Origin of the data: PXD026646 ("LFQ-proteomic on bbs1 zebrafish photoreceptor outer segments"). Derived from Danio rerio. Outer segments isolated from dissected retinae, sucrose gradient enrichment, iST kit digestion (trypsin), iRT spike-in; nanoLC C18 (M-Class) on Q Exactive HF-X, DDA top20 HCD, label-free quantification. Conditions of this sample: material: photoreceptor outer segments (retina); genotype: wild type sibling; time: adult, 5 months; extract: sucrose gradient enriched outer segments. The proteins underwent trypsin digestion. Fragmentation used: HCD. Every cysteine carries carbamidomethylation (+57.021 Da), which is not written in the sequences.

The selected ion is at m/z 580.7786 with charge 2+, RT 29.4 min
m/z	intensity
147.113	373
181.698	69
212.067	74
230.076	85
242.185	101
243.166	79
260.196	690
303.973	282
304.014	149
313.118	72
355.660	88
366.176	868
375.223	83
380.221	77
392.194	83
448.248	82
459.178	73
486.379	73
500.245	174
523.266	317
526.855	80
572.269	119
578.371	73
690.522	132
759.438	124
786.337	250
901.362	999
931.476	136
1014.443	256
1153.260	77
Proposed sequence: DNGDLRDDLK
Posterior probability: 98%
Modifications: none
Calculated monoisotopic mass: 1159.5469 Da
Explained intensity: 64%
From protein: Eukaryotic translation initiation factor 5A-2 isoform X1 (eif5a2, A0AC58GMW1)
Location: 105-114
Protein's organism: Danio rerio
Neutral mass: 1159.543 Da
Order taken from the database: G3-D4, L5-D7
Labelled peaks: b_8 = 901.36, y_2 = 260.20, y_1 = 147.11, y_9(2+) = 523.27, b_9 = 1014.44, b_7 = 786.34, internal-DLRD = 500.25, y_8 = 931.48, y_6 = 759.44, parent-NH3(2+) = 572.27, y_2-H2O = 242.19, b_2 = 230.08, y_3 = 375.22, y_2-NH3 = 243.17, y_6(2+) = 380.22, b_2-H2O = 212.07